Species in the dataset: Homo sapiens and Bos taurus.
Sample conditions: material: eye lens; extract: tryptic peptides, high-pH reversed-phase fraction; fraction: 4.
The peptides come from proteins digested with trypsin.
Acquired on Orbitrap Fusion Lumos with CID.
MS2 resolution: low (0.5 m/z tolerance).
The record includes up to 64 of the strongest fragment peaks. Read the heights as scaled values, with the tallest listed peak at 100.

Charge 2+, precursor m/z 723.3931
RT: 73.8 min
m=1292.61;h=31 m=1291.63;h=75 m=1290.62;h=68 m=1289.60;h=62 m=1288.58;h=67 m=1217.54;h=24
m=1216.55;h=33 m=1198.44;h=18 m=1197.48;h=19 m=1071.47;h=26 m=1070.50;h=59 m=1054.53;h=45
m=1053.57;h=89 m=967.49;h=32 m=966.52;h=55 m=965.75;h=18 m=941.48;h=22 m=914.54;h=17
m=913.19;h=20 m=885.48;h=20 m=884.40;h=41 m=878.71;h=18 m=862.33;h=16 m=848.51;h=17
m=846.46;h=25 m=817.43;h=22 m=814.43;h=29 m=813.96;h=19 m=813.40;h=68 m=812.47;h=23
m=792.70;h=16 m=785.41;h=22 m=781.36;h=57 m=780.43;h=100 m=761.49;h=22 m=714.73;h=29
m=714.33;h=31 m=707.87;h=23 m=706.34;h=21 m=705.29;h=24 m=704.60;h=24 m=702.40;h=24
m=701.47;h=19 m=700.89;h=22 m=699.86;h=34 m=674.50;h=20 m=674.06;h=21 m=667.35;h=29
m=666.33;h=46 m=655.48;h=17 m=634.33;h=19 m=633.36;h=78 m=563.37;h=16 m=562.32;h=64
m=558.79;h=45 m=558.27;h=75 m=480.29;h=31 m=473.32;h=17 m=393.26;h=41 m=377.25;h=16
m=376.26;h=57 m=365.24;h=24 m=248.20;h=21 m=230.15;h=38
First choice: (tmt)-YSWFAGEK(tmt)
Assignment confidence: 0.99
Elemental formula: C64[13C]8H102N12[15N]2O17
Calculated monoisotopic mass: 1444.7756 Da
From protein: Glutathione S-transferase (GSTM3, Q2KIV8)
Organism: Bos taurus
Neutral mass: 1444.772 Da
Ion assignments: y5+ = 780.43 | y7+ = 1053.57 | y4+ = 633.36 | b4+ = 813.40 | y3+ = 562.32 | b7+ = 1070.50 | y1+ = 376.26 | y5+ iso1 = 781.36 | y6+ = 966.52 | b3+ = 666.33 | y7+ iso1 = 1054.53 | b1+ = 393.26 | b5+ = 884.40 | y6+ iso1 = 967.49 | b2+ = 480.29 | precursor-H2O++ = 714.33 | b7+ iso1 = 1071.47 | a1+ = 365.24 | a4+ = 785.41 | b6+ = 941.48 | b5+ iso1 = 885.48 | y4+ iso1 = 634.33 | y1+ iso1 = 377.25 | y3+ iso1 = 563.37